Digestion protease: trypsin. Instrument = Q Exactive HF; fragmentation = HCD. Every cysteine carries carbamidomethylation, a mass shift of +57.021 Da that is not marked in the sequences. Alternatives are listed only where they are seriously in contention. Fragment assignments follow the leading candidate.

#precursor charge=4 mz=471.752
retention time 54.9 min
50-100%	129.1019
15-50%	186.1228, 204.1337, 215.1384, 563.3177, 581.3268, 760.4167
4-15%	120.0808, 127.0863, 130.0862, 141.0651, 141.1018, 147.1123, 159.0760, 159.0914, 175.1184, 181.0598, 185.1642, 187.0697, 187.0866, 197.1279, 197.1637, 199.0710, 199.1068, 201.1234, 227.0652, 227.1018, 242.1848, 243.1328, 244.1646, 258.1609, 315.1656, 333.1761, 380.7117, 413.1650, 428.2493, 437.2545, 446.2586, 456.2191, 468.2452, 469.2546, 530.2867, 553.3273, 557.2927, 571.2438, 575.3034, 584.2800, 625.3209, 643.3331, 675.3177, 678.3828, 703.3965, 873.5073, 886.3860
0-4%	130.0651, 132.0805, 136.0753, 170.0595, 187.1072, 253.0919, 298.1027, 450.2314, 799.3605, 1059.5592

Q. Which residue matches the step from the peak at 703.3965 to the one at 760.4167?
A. Peak-to-peak difference 57.0202; matches glycine (G), residue mass 57.0215.

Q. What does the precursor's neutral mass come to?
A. The neutral mass is 1882.979 Da, from (m/z − 1.00728) × 4.

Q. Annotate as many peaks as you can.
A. 129.10 (y1-18), 130.09 (y1-17), 147.11 (y1), 186.12 (y2-18), 187.11 (y2-17), 204.13 (y2), 227.07 (b2-18), 315.17 (y3-18), 333.18 (y3), 380.71 (y7^2), 413.17 (int. PEGE), 428.25 (y4-18), 437.25 (y8^2), 446.26 (y4), 468.25 (b4-18), 530.29 (y10^2), 557.29 (y5-18), 575.30 (y5), 581.33 (b5-18), 643.33 (y12^2), 678.38 (b6-18), 703.40 (y6), 760.42 (y7), 873.51 (y8), 1059.56 (y10)

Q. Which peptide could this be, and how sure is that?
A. EDLKLPEGELGKEIEGK
ID confidence: 0.99
Also possible: none
Apparently also in the isolation window: VWELSDIDHDGK, 3+, precursor 471.89. Ions: 456.22 (y4), 571.24 (y5), 799.36 (y7), 886.39 (y8)